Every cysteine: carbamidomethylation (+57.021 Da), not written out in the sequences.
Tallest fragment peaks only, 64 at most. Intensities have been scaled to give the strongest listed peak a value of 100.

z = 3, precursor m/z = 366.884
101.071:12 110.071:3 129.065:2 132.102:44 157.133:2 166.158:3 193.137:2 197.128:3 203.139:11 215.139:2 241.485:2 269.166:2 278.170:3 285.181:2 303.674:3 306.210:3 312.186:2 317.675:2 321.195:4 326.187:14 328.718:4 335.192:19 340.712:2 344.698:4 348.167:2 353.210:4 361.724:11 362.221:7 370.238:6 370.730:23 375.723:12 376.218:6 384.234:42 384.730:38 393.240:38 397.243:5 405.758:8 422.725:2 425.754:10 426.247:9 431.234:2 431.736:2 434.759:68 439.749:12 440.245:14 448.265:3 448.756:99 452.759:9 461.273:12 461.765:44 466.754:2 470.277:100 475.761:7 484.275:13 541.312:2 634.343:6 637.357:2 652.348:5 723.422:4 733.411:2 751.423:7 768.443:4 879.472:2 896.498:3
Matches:
1. ELRRNVQAL (prob. 99%)
PTMs: none
Chemical formula: C46H83N17O14
Calculated mass: 1097.6305 Da
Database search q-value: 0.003
Taxon: Homo sapiens
Precursor neutral mass: 1097.630 Da
Peptide ends: one end was not made by the enzyme
Fragment assignments:
101.07,imm. Q
132.10,y1
203.14,y2
215.14,a2
269.17,b4-H2O++
278.17,b4++
326.19,b5-H2O++
335.19,b5++
375.72,b6-H2O++
376.22,b6-NH3++
384.73,b6++
439.75,b7-H2O++
440.25,b7-NH3++
448.76,b7++
475.76,b8-NH3++
484.28,b8++
652.35,b5-NH3
751.42,b6-NH3
768.44,b6
879.47,b7-NH3
896.50,b7

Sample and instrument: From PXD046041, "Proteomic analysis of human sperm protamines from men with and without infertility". Derived from Homo sapiens. Peptides were produced with chymotrypsin as the protease. Tandem mass spectra were obtained on Orbitrap Fusion Lumos.